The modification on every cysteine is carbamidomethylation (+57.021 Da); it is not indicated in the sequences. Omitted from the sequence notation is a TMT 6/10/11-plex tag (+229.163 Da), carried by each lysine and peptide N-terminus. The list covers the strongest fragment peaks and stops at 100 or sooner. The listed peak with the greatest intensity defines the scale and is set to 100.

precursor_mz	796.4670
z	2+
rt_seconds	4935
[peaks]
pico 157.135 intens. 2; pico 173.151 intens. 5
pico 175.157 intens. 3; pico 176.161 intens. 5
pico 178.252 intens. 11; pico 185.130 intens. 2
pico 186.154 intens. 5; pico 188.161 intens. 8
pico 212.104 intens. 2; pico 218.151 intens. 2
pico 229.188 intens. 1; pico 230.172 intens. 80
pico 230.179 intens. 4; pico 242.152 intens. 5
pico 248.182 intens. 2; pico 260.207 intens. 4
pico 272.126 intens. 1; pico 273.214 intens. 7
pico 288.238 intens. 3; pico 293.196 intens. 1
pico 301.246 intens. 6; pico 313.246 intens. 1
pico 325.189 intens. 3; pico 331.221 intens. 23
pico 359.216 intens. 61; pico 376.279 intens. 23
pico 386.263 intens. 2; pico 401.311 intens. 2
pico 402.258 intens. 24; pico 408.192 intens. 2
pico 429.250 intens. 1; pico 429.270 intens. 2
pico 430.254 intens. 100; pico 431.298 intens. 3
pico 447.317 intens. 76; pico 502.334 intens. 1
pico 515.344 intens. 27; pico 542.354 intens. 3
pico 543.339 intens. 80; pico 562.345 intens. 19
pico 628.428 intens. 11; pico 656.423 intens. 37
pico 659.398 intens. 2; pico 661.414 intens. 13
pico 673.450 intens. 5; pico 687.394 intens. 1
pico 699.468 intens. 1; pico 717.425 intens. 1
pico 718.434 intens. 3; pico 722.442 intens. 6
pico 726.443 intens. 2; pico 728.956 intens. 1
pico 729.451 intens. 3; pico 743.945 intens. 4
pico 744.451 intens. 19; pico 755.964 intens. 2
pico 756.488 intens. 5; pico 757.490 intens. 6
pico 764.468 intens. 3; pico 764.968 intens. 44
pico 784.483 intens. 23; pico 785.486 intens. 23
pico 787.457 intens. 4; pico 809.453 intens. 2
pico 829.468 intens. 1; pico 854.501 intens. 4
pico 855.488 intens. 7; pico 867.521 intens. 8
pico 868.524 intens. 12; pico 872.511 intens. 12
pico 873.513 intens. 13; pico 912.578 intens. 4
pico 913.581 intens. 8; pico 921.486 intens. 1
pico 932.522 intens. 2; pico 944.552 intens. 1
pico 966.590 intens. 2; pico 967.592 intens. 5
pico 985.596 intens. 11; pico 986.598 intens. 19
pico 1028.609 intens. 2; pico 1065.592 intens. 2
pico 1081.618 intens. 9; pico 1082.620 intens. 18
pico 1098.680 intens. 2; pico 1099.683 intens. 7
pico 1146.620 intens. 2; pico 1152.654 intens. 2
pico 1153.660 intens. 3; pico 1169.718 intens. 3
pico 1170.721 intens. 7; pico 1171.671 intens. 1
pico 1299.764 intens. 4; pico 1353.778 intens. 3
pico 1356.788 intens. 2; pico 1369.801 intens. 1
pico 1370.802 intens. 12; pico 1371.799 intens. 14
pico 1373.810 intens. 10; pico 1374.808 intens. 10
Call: EAIIQM[+15.9949]VDAK
How sure: 99%
Modified residues: oxidation on M6 | Molecular formula: C64[13C]8H124N14[15N]2O21S | Share of listed intensity explained: 66% | Cleavages seen: 9 of 9 | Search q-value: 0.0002 | Taxon: Desulfitobacterium hafniense | Order not shown by the fragments: none
Annotated peaks: [(376.279, "y1+"), (447.317, "y2+"), (562.345, "y3+"), (661.414, "y4+"), (359.216, "b1+"), (430.254, "b2+"), (543.339, "b3+"), (656.423, "b4+"), (784.483, "b5+"), (744.451, "y5-CH4SO+"), (872.511, "y6-CH4SO+"), (985.596, "y7-CH4SO+"), (1098.680, "y8-CH4SO+"), (1169.718, "y9-CH4SO+"), (867.521, "b6-CH4SO+"), (966.590, "b7-CH4SO+"), (1081.618, "b8-CH4SO+"), (1152.654, "b9-CH4SO+"), (331.221, "a1+"), (402.258, "a2+"), (515.344, "a3+"), (628.428, "a4+"), (756.488, "a5+"), (764.468, "prec-CH4SO++"), (787.457, "prec-H2O++"), (157.135, "internal AI-CO"), (185.130, "internal AI"), (242.152, "internal IQ"), (230.172, "cleaved tag"), (873.513, "y6-CH4SO+ iso1")]

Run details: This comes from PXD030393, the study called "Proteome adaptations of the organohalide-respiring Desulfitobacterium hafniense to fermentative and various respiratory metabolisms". The sample originates from Desulfitobacterium hafniense DCB-2. Sample details: strain: DCB-2; material: cells; extract: OFF-Gel peptide fraction; fraction: 01. Proteolytic enzyme: trypsin. Precursors were fragmented using HCD; instrument: Orbitrap Fusion Lumos.